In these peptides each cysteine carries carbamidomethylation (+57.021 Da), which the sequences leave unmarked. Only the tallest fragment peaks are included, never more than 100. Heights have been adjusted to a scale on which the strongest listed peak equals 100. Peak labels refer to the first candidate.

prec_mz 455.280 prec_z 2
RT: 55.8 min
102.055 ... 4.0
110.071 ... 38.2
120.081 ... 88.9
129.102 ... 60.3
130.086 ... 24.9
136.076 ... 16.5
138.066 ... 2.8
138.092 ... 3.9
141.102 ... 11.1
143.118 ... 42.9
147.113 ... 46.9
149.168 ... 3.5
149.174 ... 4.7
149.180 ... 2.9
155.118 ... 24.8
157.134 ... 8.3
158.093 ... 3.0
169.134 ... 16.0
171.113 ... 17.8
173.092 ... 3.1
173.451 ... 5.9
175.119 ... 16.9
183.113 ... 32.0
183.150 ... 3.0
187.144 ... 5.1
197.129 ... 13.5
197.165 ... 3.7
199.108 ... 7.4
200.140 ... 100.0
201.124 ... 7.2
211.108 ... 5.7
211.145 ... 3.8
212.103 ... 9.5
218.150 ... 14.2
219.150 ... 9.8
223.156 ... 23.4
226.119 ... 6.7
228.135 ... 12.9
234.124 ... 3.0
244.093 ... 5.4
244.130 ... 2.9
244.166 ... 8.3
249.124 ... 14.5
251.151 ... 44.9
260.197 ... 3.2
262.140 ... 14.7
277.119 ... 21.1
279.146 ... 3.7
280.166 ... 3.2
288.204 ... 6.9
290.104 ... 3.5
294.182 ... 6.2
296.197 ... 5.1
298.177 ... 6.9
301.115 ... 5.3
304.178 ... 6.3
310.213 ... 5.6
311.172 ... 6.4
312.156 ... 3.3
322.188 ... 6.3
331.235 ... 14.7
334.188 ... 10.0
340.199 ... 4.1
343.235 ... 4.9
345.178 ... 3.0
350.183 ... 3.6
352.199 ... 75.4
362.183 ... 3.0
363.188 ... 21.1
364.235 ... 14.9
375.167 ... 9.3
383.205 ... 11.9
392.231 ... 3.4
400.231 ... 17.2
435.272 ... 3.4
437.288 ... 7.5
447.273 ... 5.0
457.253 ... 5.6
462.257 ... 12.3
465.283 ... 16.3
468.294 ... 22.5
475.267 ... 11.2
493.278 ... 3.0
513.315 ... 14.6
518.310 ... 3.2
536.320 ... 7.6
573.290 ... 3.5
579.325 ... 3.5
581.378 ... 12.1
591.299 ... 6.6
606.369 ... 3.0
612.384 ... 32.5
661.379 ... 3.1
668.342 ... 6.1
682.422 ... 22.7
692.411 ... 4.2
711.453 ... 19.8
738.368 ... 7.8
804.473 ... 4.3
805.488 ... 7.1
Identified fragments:
  147.113 y1
  218.150 y2
  331.235 y3
  468.294 y4
  581.378 y5
  682.422 y6
  228.135 b2
  579.325 b5
  692.411 b6
  129.102 y1-H2O
  130.086 y1-NH3
  201.124 y2-NH3
  211.108 b2-NH3
  311.172 b3-H2O
  312.156 b3-NH3
  200.140 a2
  322.188 int HIA
  334.188 int TLH-H2O
  352.199 int TLH
  364.235 int LHI
  435.272 int LHIA
  465.283 int LTLH
  110.071 imm(H)
Best candidate: NLTLHIAK
Conf.: high, 99%
Alternative assignments: n/a
Calculated mass: 908.5444 Da
Matched intensity: 39%
From protein: peptidylprolyl isomerase (HMPREF0397_0661, D5RBS6)
Taxon: Fusobacterium nucleatum

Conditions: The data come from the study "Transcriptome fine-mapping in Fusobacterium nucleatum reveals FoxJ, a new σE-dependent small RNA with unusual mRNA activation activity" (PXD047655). Source organism: Fusobacterium nucleatum subsp. nucleatum ATCC 23726. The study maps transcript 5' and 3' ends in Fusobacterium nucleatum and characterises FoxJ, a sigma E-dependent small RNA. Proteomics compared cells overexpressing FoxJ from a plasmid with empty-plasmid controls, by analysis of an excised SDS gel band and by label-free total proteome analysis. The sample: strain: ATCC 23726; material: cells; genome: NZ_CP028109.1. Enzyme used for proteolysis: trypsin. Instrument: Orbitrap Fusion, HCD.